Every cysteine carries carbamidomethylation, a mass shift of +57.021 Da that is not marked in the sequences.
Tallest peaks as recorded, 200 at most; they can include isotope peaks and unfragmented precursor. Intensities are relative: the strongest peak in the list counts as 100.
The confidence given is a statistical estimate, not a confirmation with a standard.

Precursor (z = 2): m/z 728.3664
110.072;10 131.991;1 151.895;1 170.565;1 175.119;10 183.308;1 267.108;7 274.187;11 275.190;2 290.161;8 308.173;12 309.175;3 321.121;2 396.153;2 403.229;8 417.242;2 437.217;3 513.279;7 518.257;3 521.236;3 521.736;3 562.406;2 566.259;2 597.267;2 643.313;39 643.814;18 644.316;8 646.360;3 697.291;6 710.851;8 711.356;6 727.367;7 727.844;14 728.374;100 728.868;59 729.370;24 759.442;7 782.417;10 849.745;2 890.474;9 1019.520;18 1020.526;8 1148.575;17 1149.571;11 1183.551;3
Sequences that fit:
1. GIHEEMLKDEVR, 0.99
PTMs: none; Elemental formula: C61H102N18O21S; Calculated monoisotopic mass: 1454.7188 Da; Precursor mass error: -0.4 ppm; Neutral mass: 1454.718 Da; Order not fixed by the main ion series: G1-I2
Interpreted peaks: 175.119 y1, 274.187 y2, 403.229 y3, 518.257 y4, 646.360 y5, 759.442 y6, 890.474 y7, 1019.520 y8, 1148.575 y9, 643.313 y10++, 308.173 b3, 437.217 b4, 566.259 b5, 697.291 b6, 290.161 b3-H2O, 267.108 int HE, 396.153 int HEE, 110.072 imm(H), 275.190 y2 iso1, 309.175 b3 iso1, 643.814 y10++ iso1, 644.316 y10++ iso2, 1020.526 y8 iso1, 1149.571 y9 iso1

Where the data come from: Sample: Homo sapiens. The fragments were produced by HCD.